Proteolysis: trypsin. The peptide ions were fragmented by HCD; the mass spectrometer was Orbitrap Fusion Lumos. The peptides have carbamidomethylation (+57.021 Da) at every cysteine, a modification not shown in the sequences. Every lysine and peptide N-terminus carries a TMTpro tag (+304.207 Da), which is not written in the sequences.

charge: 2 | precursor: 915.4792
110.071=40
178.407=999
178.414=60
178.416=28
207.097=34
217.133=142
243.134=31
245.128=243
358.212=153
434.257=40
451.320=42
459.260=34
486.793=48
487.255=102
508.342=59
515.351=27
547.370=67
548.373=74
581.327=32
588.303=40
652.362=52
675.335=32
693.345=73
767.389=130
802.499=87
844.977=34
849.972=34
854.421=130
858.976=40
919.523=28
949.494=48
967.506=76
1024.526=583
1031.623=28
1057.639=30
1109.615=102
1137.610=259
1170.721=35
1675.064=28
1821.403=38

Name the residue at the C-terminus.
Serine, i.e. S.

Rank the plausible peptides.
* EFADSLGIPFLETS 0.99

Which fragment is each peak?
207.10 y2+, 358.21 IPF internal, 434.26 b1+, 487.26 PFLE internal, 581.33 b2+, 588.30 PFLET internal, 652.36 b3+, 675.34 y6-H2O+, 693.35 y6+, 767.39 b4+, 854.42 b5+, 949.49 b6-H2O+, 967.51 b6+, 1024.53 b7+, 1109.62 a8+, 1137.61 b8+

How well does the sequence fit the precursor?
Theoretical m/z = 915.4782, thus error = +1.0 ppm.

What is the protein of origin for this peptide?
Ras-related protein Rab-1A (RAB1A, P62820), residues 141 to 154 (not unique: other genes encoding it, 2).

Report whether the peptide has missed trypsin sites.
There are none.

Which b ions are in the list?
b1, b2, b3, b4, b5, b6, b7 and b8.